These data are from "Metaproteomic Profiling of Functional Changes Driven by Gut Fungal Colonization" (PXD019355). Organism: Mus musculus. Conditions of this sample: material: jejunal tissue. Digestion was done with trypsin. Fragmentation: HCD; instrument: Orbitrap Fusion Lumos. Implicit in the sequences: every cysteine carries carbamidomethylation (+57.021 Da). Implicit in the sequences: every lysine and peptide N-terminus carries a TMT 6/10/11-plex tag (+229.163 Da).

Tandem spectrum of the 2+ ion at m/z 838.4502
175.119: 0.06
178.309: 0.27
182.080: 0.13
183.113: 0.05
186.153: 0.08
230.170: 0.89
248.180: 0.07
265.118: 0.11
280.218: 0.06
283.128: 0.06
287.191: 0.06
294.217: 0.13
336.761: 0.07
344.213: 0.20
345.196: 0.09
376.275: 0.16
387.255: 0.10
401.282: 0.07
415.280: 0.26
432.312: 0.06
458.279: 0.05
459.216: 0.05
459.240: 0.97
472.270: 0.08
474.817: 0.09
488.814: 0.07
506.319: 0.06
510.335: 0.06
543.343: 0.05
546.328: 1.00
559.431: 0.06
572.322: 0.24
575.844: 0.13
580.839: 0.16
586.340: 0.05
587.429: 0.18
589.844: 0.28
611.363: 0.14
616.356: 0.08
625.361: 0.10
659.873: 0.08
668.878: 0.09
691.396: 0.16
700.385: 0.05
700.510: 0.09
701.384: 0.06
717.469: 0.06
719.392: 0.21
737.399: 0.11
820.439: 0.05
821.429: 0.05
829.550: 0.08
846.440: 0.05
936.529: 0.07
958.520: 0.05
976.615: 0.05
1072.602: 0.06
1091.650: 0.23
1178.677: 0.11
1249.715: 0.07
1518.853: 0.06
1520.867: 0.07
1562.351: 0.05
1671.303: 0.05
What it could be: {"KIEFDSASGTY": "near certain"}
Formula: C70[13C]8H120N14[15N]2O24
Share of listed intensity explained: 43%
Backbone bonds with an ion: 10 of 10
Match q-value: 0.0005
Precursor neutral mass: 1674.886 Da
Marked peaks:
546.328: b5²⁺
230.170: tag ion
589.844: b6²⁺
1091.650: b5
587.429: b1
580.839: b6-H2O²⁺
182.080: y1
265.118: y2-H2O
1178.677: b6
625.361: b7²⁺
700.510: b2
668.878: b8²⁺
616.356: b7-H2O²⁺
659.873: b8-H2O²⁺
829.550: b3
1249.715: b7
559.431: a1
283.128: y2
976.615: b4